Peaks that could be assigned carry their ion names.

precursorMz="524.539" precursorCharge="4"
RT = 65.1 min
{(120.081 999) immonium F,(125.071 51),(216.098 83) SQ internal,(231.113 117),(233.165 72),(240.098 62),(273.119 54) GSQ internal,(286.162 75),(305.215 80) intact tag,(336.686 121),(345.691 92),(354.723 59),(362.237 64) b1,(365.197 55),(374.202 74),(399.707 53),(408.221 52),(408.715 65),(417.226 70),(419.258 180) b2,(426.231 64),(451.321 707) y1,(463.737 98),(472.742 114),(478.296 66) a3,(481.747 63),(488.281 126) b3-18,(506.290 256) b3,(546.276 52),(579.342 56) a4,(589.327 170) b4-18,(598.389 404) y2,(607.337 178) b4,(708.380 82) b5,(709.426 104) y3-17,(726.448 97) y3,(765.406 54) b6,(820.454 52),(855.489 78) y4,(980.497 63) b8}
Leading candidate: [TMTpro]-GGSTTGSQFLEQFK[TMTpro]
Est. probability: 99%
Mods: a TMTpro tag on the N-terminus and a TMTpro tag on K14
Formula: C81[13C]14H149N19[15N]4O29
Cleavages seen: 11 of 13
Protein: Ubiquitin-associated protein 2-like (UBAP2L, Q14157)
Organism: Homo sapiens
Residues whose order the peaks leave open: S7-Q8, F9-L10

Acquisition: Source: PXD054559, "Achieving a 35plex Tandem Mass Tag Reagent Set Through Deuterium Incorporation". Biological source: Homo sapiens. Sample conditions: material: cells. The protease used was trypsin. Frag. method: HCD.